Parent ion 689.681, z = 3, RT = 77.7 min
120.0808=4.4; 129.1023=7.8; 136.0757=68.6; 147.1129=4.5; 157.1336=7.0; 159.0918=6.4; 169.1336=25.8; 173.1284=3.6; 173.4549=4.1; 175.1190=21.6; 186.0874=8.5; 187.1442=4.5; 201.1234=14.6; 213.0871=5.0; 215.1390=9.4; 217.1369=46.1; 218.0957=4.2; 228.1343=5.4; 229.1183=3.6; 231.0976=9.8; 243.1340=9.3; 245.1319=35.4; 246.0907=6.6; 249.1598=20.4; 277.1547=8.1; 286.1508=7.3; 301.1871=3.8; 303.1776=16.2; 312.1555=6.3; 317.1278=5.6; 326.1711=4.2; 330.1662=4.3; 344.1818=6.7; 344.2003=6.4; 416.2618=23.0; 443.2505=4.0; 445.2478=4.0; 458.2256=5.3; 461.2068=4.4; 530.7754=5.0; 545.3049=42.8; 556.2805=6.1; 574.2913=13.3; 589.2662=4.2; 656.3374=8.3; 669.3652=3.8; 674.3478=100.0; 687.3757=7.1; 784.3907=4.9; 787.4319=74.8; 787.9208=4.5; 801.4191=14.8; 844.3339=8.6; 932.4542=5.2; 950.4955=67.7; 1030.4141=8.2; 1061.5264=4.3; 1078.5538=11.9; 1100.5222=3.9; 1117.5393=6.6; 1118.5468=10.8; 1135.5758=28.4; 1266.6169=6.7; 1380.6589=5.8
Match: IMVTELNMGQYLEEIQR
P(correct): 0.99
Modified residues: none | Chemical formula: C89H147N23O29S2 | Intensity explained: 89% | Bond coverage: 15 of 16 | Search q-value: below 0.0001 | Source protein: 2-oxoglutarate oxidoreductase, alpha subunit (oorA, A0AA86ALL3) | Position in protein: 330-346 | Residues whose order the peaks leave open: I1-M2
Assignments:
  136.0757 immonium Y
  173.1284 internal-VT-CO
  175.1190 y1+
  186.0874 internal-GQ
  201.1234 internal-VT
  213.0871 internal-TE-H2O
  215.1390 internal-EL-CO
  217.1369 a2+
  218.0957 internal-NM-CO
  228.1343 internal-LN
  231.0976 internal-TE
  243.1340 internal-EL
  245.1319 b2+
  246.0907 internal-NM
  249.1598 internal-YL-CO
  277.1547 internal-YL
  286.1508 y2-NH3+
  303.1776 y2+
  312.1555 internal-VTE-H2O
  317.1278 internal-MGQ
  326.1711 internal-TEL-H2O
  330.1662 internal-VTE
  344.1818 internal-TEL
  344.2003 b3+
  416.2618 y3+
  443.2505 internal-VTEL
  445.2478 b4+
  458.2256 internal-TELN
  461.2068 internal-MVTE
  530.7754 y8-H2O++
  545.3049 y4+
  556.2805 b5-H2O+
  574.2913 b5+
  656.3374 y5-H2O+
  669.3652 b6-H2O+
  674.3478 y5+
  687.3757 b6+
  784.3907 b7-NH3+
  787.4319 y6+
  801.4191 b7+
  932.4542 b8+
  950.4955 y7+
  1061.5264 y8-NH3+
  1078.5538 y8+
  1100.5222 b10-NH3+
  1117.5393 b10+
  1118.5468 y9-NH3+
  1135.5758 y9+
  1266.6169 y10+
  1380.6589 y11+

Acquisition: The study's record names Sulfurospirillum multivorans and Sulfurospirillum cavolei NBRC 109482. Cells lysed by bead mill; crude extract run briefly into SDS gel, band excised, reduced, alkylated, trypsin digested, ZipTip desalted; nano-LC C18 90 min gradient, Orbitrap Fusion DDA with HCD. Sample details: material: cells; extract: crude extract, short SDS gel cleanup. Cleaved with trypsin. Spectra were acquired by HCD fragmentation; the instrument was Orbitrap Fusion.